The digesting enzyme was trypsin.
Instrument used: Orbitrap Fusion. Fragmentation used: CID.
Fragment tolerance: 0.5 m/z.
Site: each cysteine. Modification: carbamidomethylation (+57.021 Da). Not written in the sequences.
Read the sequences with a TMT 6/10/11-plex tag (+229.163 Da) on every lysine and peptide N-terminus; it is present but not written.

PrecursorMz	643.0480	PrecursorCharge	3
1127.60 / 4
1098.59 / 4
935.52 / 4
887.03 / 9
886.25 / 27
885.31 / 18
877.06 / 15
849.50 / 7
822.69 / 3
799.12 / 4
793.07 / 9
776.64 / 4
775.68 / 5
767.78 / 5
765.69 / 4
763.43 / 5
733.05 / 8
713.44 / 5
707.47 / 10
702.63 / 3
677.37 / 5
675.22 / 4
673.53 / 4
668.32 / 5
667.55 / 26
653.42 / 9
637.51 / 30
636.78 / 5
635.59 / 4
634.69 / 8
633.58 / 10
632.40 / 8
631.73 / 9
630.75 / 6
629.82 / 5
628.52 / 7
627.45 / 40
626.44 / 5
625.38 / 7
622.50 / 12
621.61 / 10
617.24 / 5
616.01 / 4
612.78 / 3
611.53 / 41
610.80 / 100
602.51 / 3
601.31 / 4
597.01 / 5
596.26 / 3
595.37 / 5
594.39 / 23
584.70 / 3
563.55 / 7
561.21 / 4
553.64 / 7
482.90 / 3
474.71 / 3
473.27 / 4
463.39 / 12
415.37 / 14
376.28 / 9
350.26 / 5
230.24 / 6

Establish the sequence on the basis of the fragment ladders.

Precursor record: m/z 643.0480 | charge 3+ | neutral mass 1926.122 Da.

y ladder as read from the C-terminus, with water plus a proton (19.018) as the base:
y1 376.28: +357.26 = K(+229.16)
y2 463.39: +87.11 = S
y3 594.39: +131.00 = M
y4 707.47: +113.08 = L/I
y6 935.52: +228.05 = a gap (could be D + L/I, or E + V, or M + P, or N + N, in either order)
y7 1098.59: +163.07 = Y
From the last y ion up to MH+: 828.54 = an unread stretch

Partial sequence: <gap 828.54>Y<gap 228.05>LMSK. L is written for L/I.

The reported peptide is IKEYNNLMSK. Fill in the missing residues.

828.54 Da is (+229.16)-IK(+229.16)E, whose residues add up to 828.547.
228.05 Da is NN, whose residues add up to 228.086.
Peptide mass: 1926.122 Da (calculated).

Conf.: almost certain
Fragment ions: 376.28 (y1), 415.37 (b3++), 463.39 (y2), 594.39 (y3), 595.37 (y3 isotope), 610.80 (b6++), 637.51 (precursor-H2O+++), 667.55 (b7++), 707.47 (y4), 733.05 (b8++), 793.07 (y9++), 935.52 (y6), 1098.59 (y7)